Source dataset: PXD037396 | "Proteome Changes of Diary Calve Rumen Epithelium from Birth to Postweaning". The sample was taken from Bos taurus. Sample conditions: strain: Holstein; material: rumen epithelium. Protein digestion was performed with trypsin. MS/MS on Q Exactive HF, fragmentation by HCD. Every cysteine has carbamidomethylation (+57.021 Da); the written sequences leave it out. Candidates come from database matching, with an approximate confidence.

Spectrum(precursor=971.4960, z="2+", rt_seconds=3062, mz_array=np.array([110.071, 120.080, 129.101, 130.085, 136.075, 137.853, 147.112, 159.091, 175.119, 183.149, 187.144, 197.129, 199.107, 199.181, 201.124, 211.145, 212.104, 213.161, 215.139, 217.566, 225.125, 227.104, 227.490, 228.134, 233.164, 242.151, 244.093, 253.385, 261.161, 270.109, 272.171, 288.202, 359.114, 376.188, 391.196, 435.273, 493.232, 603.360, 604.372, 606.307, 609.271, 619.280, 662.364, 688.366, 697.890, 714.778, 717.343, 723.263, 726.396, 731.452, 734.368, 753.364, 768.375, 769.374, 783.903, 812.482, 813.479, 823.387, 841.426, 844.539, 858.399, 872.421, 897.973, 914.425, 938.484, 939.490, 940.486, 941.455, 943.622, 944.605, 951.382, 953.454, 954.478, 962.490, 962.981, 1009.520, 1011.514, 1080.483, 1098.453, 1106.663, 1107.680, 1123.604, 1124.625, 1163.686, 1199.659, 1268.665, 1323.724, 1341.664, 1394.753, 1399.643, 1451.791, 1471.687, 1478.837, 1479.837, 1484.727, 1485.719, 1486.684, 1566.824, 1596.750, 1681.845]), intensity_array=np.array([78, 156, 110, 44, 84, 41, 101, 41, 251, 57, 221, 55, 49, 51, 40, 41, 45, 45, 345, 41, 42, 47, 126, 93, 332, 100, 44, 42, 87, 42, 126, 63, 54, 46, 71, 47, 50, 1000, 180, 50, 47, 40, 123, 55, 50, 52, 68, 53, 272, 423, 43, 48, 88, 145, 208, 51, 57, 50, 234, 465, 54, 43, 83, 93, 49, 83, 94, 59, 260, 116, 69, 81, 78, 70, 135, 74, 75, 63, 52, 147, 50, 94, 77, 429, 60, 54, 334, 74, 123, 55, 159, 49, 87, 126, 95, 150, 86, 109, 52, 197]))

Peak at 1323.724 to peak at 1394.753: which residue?
The difference is 71.029, which corresponds to alanine (A), residue mass 71.037.

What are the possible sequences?
FLDN(deam)GACGYVLKPAFLR (near certain)

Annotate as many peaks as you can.
ion	m/z
immonium F	120.08
immonium Y	136.08
y1	175.12
internal-VL	213.16
a2	233.16
internal-N(deam)GA	244.09
b2	261.16
y2	288.20
b3	376.19
y3	435.27
y5	603.36
b6	619.28
y11^2	662.36
y12^2	697.89
y13^2	726.40
y6	731.45
y14^2	783.90
y15^2	841.43
y7	844.54
y16^2	897.97
y8	943.62
precursor-H2O^2	962.49
precursor-NH3^2	962.98
b10	1098.45
y9	1106.66
y10	1163.69
y11	1323.72
y12	1394.75
y13	1451.79
y14	1566.82
y15	1681.85

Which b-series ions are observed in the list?
b2, b3, b6 and b10.

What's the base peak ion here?
Ion: y5. m/z: 603.360. Corresponds to the last 5 residues (PAFLR), charge 1+.

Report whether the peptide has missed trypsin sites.
There are none.

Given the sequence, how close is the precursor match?
theoretical_mz=971.4982; error=-2.3 ppm.